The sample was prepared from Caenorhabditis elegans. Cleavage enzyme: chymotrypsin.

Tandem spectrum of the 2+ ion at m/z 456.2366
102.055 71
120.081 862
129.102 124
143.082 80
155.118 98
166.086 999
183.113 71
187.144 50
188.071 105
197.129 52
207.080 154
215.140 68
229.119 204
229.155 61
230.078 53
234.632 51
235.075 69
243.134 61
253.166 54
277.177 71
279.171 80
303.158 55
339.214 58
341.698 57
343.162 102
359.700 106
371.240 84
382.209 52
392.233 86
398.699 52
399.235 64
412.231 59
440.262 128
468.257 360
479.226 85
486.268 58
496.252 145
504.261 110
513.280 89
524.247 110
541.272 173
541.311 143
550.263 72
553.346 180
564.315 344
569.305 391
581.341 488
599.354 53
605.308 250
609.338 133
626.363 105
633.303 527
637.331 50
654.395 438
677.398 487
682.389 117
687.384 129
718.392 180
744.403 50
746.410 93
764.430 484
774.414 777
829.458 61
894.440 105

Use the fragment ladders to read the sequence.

The precursor, m/z 456.2366 with charge state 2+, has neutral mass 910.459 Da.

In the y series, reading runs from the C-terminus and begins at water plus a proton (19.018):
y1 166.086: +147.068 = F
y2 279.171: +113.085 = L/I
y4 564.315: +285.144 = a gap that could be E + R, or V + W
y5 677.398: +113.083 = L/I
y6 764.430: +87.032 = S
From the end of the y ladder to the whole peptide (MH+): 147.04 = M(+15.99)

Series: b; read from: N-terminus; start: a proton (1.007):
b2 235.075: +234.068 = a gap that could be M(+15.99) + S
b4 504.261: +269.186 = a gap that could be L/I + R
b5 633.303: +129.042 = E
From the final b ion to the whole peptide (MH+ minus water): 260.15 = a gap that could be F + L/I

Joining the ladders at b 504.261 and y 564.315: 156.10 = R

The matching peptide is M[Oxidation]SLRELF; 910.458 Da is its calculated mass. The mass differences alone cannot distinguish L from I.

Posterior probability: 99%
Peak assignments:
- imm E, 102.055
- imm F, 120.081
- y1+, 166.086
- a2+, 207.080
- b2+, 235.075
- y2+, 279.171
- internal-LRE, 399.235
- b4-CH4SO+, 440.262
- internal-SLRE, 486.268
- b4+, 504.261
- y4+, 564.315
- b5-CH4SO+, 569.305
- a5+, 605.308
- b5+, 633.303
- y5+, 677.398
- b6-CH4SO+, 682.389
- y6+, 764.430